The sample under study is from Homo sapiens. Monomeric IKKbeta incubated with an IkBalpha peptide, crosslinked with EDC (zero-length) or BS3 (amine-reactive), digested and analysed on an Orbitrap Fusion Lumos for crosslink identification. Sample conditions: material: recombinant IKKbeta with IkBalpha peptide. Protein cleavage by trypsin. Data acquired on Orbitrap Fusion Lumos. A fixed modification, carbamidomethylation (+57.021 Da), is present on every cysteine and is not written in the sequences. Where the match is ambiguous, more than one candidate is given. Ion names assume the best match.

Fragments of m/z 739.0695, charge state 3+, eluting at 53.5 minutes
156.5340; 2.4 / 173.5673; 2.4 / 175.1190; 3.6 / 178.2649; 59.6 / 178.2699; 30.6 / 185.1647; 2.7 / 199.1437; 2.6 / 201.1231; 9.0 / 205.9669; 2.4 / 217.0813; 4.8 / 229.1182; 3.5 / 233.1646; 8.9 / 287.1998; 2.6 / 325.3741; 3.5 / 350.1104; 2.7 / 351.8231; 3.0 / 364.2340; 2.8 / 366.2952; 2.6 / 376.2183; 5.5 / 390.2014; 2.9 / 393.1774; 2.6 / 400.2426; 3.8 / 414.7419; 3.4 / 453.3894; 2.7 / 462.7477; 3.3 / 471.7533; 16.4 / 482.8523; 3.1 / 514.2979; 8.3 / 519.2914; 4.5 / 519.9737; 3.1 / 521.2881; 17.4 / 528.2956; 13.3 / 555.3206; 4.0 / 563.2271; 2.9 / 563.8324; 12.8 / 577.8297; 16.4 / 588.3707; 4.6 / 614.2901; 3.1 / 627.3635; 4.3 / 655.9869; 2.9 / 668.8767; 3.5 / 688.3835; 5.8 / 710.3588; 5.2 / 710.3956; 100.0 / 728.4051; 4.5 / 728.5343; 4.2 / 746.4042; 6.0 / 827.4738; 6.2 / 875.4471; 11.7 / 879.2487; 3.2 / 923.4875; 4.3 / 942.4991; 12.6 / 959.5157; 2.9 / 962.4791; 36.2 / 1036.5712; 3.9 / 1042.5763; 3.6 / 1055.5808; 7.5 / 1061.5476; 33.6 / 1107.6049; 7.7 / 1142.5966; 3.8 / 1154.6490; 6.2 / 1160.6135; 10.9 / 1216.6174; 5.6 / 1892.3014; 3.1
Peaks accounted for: 746.4042 = y7 | 875.4471 = y8 +E | 962.4791 = y9 +S | 1061.5476 = y10 +V | 1160.6135 = y11 +V | 728.4051 = b6 | 827.4738 = b7 +V | 942.4991 = b8 +D | 471.7533 = b8(2+) | 1055.5808 = b9 +I | 528.2956 = b9(2+) | 1154.6490 = b10 +V | 577.8297 = b10(2+) | 627.3635 = b11(2+) +V | 1142.5966 = y11-H2O | 710.3956 = b6-H2O | 462.7477 = b8-H2O(2+) | 519.2914 = b9-H2O(2+) | 199.1437 = internal-VV | 201.1231 = internal-TV | 217.0813 = internal-SE | 229.1182 = internal-EV
First choice: VRQKSEVDIVVSEDLNGTVK (0.90)
Modifications: none
Chemical formula: C94H163N27O34
Precursor error: +0.5 ppm
Explained intensity: 54%
From protein: Inhibitor of nuclear factor kappa-B kinase subunit beta (IKBKB, O14920)
Species: Homo sapiens
Observed mass: 2214.187 Da
Order taken from the database: V1-E6, D14-K20